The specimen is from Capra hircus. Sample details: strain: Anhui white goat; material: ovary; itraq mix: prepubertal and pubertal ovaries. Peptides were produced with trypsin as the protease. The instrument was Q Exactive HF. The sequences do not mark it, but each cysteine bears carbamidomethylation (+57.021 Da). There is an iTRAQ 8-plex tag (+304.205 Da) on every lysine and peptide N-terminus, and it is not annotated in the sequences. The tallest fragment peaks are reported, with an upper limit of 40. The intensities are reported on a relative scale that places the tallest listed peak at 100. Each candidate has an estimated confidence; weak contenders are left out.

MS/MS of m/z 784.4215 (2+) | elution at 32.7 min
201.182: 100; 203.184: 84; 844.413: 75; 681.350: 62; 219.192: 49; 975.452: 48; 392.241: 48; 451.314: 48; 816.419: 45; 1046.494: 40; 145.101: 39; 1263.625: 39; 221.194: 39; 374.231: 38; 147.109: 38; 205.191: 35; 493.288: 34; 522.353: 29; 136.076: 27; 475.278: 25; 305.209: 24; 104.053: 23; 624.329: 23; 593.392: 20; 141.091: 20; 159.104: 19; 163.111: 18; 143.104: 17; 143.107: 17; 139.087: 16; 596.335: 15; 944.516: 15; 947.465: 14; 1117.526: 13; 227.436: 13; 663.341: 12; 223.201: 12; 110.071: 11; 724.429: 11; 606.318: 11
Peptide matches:
1. STMGYMAAK	secure
Formula: C54[13C]14H114N16[15N]2O19S2
Monoisotopic mass: 1566.8359 Da
Precursor error: -4.8 ppm
Matched intensity: 52%
Backbone bonds with an ion: 8 of 8
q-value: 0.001
Cleavage: one end was not made by the enzyme
Order taken from the database: none
Assignments:
b5 844.413
b4 681.350
b6 975.452
b1 392.241
y1 451.314
a5 816.419
b7 1046.494
b2 493.288
y2 522.353
imm Y 136.076
b2-H2O 475.278
cleaved tag 305.209
imm M 104.053
b3 624.329
y3 593.392
a3 596.335
y6 944.516
a6 947.465
b8 1117.526
b4-H2O 663.341
y4 724.429
b3-H2O 606.318